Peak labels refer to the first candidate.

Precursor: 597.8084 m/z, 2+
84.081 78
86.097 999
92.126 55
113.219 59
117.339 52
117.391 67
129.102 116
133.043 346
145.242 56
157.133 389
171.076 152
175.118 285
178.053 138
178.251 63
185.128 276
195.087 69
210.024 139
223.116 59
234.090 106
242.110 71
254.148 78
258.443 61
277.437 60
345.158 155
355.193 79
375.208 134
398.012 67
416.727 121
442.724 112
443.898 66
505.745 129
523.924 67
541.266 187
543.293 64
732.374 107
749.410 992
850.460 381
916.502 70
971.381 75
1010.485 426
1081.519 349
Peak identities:
* 175.118 = y1
* 749.410 = y5
* 375.208 = y5^2
* 850.460 = y6
* 1010.485 = y7
* 505.745 = y7^2
* 1081.519 = y8
* 541.266 = y8^2
* 185.128 = b2
* 345.158 = b3
* 732.374 = y5-17
* 416.727 = y6-18^2
* 157.133 = a2
* 84.081 = Imm-K-17
* 86.097 = Imm-L/I
* 133.043 = Imm-C(cam)
Peptide: IAC(+57.02)TPYWKR (prob. 0.99)
PTMs: carbamidomethylation on C3
Monoisotopic mass: 1193.6015 Da
Share of listed intensity explained: 73%
Cleavages seen: 5 of 8
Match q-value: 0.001

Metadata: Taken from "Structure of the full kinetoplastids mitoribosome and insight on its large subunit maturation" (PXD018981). Species in the dataset: Leishmania tarentolae and Trypanosoma cruzi cruzi. Protease used: trypsin. Instrument used: Q Exactive.